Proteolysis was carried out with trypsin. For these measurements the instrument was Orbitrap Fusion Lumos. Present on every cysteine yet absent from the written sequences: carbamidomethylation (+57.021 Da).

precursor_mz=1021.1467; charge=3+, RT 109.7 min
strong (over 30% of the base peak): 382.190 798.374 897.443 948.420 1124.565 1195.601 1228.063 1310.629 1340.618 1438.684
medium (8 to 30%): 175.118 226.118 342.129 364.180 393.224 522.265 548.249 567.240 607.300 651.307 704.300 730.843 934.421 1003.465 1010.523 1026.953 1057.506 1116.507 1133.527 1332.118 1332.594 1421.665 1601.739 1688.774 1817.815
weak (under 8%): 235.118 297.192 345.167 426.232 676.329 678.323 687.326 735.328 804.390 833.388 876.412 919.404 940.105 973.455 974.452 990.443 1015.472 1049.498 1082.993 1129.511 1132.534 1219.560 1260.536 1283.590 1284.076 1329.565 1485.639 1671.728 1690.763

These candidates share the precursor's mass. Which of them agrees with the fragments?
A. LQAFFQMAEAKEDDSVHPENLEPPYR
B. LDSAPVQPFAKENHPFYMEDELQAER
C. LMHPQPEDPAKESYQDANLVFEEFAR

It's C: LMHPQPEDPAKESYQDANLVFEEFAR.

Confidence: confident, 99%
What each peak is: 175.118 (y1+), 226.118 (int(PQ)), 235.118 (int(HP)), 297.192 (int(PAK)), 342.129 (int(PED)), 364.180 (b3-H2O+), 382.190 (b3+), 393.224 (y3+), 426.232 (int(PAKE)), 522.265 (y4+), 567.240 (int(PQPED)), 607.300 (b5+), 651.307 (y5+), 676.329 (int(PAKESY)), 678.323 (b12-H2O++), 687.326 (b12++), 730.843 (b13++), 798.374 (y6+), 833.388 (b7+), 876.412 (b15++), 897.443 (y7+), 948.420 (b8+), 973.455 (y16++), 1010.523 (y8+), 1015.472 (parent-NH3+++), 1057.506 (y18++), 1082.993 (b19++), 1116.507 (b10+), 1124.565 (y9+), 1132.534 (b20++), 1195.601 (y10+), 1219.560 (y21-NH3++), 1228.063 (y21++), 1283.590 (y22-NH3++), 1310.629 (y11+), 1332.118 (y23-NH3++), 1340.618 (y23++), 1421.665 (y12-NH3+), 1438.684 (y12+), 1601.739 (y13+), 1671.728 (y14-NH3+), 1688.774 (y14+), 1817.815 (y15+)